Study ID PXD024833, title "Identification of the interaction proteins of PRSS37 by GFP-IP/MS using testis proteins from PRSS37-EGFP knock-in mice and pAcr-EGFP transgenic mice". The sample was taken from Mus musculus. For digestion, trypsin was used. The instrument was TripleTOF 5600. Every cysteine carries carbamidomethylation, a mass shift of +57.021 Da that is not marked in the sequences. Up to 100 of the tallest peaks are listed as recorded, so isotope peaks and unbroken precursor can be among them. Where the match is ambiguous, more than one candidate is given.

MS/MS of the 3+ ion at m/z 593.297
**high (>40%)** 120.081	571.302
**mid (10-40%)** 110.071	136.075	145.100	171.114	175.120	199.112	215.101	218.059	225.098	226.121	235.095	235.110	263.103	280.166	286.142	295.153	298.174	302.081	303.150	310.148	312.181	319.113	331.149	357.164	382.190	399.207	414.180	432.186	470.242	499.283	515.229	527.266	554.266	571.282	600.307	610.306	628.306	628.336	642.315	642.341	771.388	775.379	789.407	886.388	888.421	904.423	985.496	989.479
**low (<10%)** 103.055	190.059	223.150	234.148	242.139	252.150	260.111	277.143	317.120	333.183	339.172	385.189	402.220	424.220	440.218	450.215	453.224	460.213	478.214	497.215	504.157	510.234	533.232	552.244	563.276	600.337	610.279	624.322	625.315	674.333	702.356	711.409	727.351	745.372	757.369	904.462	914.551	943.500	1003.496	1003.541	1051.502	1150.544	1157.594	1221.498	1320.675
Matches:
1) TPVCGIFVDFATASHR - strong, 95%
Chemical formula: C79H120N22O23S; Calculated monoisotopic mass: 1776.8617 Da; Matched intensity: 57%; Bonds covered: 13 of 15; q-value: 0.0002; Protein match: Cytoplasmic dynein 2 intermediate chain 1 (Dync2i1, Q8C761); Taxon: Mus musculus; Residues the ladder does not order: T1-V3
Peak labels:
ion	m/z
Imm-H	110.071
Imm-F	120.081
a2	171.114
y1	175.120
int(VD)	215.101
int(CG)	218.059
int(SH)	225.098
int(DF-CO)	235.110
int(DF)	263.103
y5-H2O++	277.143
b3-H2O	280.166
y2-NH3	295.153
b3	298.174
y2	312.181
y3-NH3	382.190
y3	399.207
int(PVCG)	414.180
y4-NH3	453.224
y4	470.242
int(CGIF)	478.214
b5-H2O	497.215
b5	515.229
int(PVCGI)	527.266
y5-NH3	554.266
y5	571.302
b6-H2O	610.306
y6-H2O	624.322
y6-NH3	625.315
b6	628.306
y6	642.341
int(PVCGIF)	674.333
b7-H2O	757.369
y7-H2O	771.388
b7	775.379
y7	789.407
y8	904.423
y9-H2O	985.496
b9	989.479
y9	1003.496
y10	1150.544
y12	1320.675